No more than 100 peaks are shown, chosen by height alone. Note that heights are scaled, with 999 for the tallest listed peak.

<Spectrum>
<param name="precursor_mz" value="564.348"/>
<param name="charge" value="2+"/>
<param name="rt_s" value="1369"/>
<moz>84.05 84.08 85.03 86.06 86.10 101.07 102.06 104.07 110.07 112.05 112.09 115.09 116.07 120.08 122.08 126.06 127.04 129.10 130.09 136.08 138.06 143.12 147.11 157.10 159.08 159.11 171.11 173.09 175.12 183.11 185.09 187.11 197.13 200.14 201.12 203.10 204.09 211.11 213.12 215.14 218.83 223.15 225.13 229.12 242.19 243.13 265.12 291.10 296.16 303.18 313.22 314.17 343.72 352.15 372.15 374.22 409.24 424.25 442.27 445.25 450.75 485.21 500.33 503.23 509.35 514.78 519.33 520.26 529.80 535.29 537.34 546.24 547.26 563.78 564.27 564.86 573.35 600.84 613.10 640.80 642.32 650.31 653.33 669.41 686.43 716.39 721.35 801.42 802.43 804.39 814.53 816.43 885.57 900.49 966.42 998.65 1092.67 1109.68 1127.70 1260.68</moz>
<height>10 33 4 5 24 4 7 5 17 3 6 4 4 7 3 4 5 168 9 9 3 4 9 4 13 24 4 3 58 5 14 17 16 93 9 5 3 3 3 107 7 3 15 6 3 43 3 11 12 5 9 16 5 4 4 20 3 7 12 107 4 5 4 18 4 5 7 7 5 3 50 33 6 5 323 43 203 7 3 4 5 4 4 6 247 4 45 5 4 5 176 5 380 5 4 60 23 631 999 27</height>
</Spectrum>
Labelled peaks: 84.05 [imm. E-H2O], 84.08 [imm. K-NH3], 86.10 [imm. L/I], 101.07 [imm. Q], 102.06 [a(1)], 112.09 [imm. R-NH3], 175.12 [y(1)], 200.14 [int AK], 215.14 [a(2)], 225.13 [b(2)-H2O], 242.19 [int KL], 243.13 [b(2)], 296.16 [b(3)-H2O], 303.18 [y(2)], 313.22 [int IAK], 314.17 [b(3)], 343.72 [y(6)²⁺], 374.22 [y(3)], 424.25 [b(4)-H2O], 442.27 [b(4)], 445.25 [y(4)], 537.34 [b(5)-H2O], 573.35 [y(5)], 669.41 [y(6)-NH3], 686.43 [y(6)], 814.53 [y(7)], 885.57 [y(8)], 998.65 [y(9)], 1127.70 [precursor]
Peptide call: EIAKLKAAQR (near certain, 99%)
Mods: none
Chemical formula: C49H90N16O14
Protein: Kinesin-like protein KIF14 (KIF14, Q15058)
Position in protein: 722-731
Order not fixed by the main ion series: none

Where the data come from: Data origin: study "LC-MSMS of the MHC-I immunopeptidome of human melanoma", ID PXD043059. organism=Homo sapiens. Recorded for this sample: extract: MHC class I immunoprecipitated peptides. The peptides were measured without protease digestion. Spectrometer: orbitrap.